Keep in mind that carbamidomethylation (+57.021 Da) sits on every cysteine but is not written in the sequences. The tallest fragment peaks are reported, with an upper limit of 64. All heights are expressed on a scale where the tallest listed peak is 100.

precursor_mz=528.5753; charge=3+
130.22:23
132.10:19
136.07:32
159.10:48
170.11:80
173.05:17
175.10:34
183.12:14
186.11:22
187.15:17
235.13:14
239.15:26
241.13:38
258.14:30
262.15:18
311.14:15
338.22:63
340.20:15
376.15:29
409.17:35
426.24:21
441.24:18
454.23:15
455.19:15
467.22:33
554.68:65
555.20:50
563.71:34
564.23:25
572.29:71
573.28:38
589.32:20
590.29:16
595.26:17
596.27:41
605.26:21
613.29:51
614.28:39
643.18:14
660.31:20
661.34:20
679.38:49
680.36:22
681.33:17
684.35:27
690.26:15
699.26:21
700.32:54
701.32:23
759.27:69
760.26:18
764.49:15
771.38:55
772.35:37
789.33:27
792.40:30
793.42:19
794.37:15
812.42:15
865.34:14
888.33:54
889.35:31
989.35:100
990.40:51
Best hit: WVATHTEYEEYR
Confidence in the match: 95%
Modified residues: none; Formula: C72H98N18O23; Calculated monoisotopic mass: 1582.7052 Da; Precursor error: -0.7 ppm; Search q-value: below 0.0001; Precursor neutral mass: 1582.704 Da
Identified fragments: 136.07 (imm. Y); 159.10 (imm. W); 175.10 (y1); 258.14 (a2); 338.22 (y2); 376.15 (y8 3+); 467.22 (y3); 563.71 (y8 2+); 595.26 (b5); 596.27 (y4); 605.26 (y9-H2O 2+); 699.26 (y11 2+); 759.27 (y5); 760.26 (y5 M+1); 888.33 (y6); 889.35 (y6 M+1); 989.35 (y7); 990.40 (y7 M+1)

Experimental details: Species sampled: Trichodesmium erythraeum IMS101. Sample conditions: strain: IMS101. Protein digestion was performed with trypsin. The data come from Orbitrap Fusion. Expect fragment mass errors of up to 0.5 m/z.